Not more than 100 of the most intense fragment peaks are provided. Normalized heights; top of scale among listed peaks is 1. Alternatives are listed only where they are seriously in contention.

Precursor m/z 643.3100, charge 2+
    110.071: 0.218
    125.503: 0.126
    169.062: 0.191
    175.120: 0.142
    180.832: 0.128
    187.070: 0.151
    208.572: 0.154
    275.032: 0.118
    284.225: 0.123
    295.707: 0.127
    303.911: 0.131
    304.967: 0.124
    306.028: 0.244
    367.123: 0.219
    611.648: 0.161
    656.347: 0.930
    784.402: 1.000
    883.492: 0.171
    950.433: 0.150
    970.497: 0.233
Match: EGESVQGSHVTR
Estimated confidence: very high, 99%
Modified residues: none | Chemical formula: C51H84N18O21 | Mass error: -0.3 ppm | Share of listed intensity explained: 63% | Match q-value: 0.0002 | Source protein: SEC14-like protein 1 (SEC14L1, Q92503) | Organism: Homo sapiens | Precursor neutral mass: 1284.605 Da
Marked peaks:
y1 +R: 175.120
y6: 656.347
y7 +Q: 784.402
y8 +V: 883.492
y9 +S: 970.497
b2 +EG: 187.070
b2-18: 169.062
imm H: 110.071

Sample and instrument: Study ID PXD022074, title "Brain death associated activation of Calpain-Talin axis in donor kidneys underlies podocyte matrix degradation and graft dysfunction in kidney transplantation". Sample organism: Homo sapiens. Sample conditions: run type: fraction series; material: kidney cortex biopsy, pooled; fraction: gel slice 09. Enzymatic digestion was performed using trypsin. Measurements were performed with Q Exactive HF as the instrument.